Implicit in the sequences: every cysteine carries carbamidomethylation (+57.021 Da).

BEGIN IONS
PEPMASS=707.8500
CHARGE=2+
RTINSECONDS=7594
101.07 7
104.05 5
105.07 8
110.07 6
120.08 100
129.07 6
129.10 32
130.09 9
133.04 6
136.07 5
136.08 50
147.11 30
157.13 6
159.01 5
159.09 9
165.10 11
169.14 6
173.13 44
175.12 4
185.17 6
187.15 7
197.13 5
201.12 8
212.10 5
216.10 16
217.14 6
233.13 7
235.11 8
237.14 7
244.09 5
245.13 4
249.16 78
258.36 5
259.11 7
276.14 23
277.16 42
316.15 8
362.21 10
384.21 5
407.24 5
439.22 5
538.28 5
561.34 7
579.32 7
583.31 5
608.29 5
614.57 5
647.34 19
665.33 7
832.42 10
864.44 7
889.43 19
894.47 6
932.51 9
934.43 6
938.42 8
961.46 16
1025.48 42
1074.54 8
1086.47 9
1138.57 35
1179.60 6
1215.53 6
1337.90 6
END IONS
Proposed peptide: FQIMNEIVYEK isolated at M+1 (65%) or IYLSCLEELM[Oxidation]K (5%) or FQ[Deamidated]IMNEIVYEK (5%)
Measured neutral mass: 1413.685 Da (M+1 peak)
What each peak is (first sequence):
101.07 → imm(Q)
104.05 → imm(M)
120.08 → imm(F)
129.10 → y1-H2O
130.09 → y1-NH3
136.08 → imm(Y)
147.11 → y1
259.11 → b2-NH3
276.14 → b2
439.22 → y3
538.28 → y4
894.47 → y7
1138.57 → b9

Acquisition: The sample was taken from Homo sapiens. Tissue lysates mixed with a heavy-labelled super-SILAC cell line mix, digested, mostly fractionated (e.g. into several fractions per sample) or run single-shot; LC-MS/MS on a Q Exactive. Recorded for this sample: material: cell line. Enzyme used for proteolysis: trypsin. Fragmentation: HCD.